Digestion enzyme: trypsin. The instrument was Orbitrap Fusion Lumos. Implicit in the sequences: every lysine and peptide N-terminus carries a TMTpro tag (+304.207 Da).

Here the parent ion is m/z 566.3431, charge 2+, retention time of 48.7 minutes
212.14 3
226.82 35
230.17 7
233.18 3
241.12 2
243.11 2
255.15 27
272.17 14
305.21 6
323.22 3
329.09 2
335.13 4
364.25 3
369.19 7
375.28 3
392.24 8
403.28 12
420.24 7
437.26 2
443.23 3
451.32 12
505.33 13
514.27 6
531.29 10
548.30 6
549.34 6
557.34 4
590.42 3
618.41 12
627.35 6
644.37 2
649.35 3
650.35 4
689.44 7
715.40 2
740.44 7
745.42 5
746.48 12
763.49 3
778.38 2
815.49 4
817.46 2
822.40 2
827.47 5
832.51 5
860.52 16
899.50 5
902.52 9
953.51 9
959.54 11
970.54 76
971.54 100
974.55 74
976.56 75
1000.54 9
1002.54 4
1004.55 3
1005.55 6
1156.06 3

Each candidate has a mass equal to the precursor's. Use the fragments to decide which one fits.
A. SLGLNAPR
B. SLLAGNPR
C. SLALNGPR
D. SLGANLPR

SLLAGNPR (B).

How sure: 0.99
Ion assignments: int AGN (243.11), y2-NH3 (255.15), y2 (272.17), intact tag (305.21), a1 (364.25), y3-NH3 (369.19), b1 (392.24), y4 (443.23), b2 (505.33), y5 (514.27), precursor-H2O(2+) (557.34), a3 (590.42), b3 (618.41), y6 (627.35), b4 (689.44), y7 (740.44), b5 (746.48), b6 (860.52)
Apparently also in the isolation window: DQTETATLGEAVR [z=3] - y5 (531.29), b2 (548.30), y6 (644.37), b3 (649.35), y7 (745.42), b4 (778.38)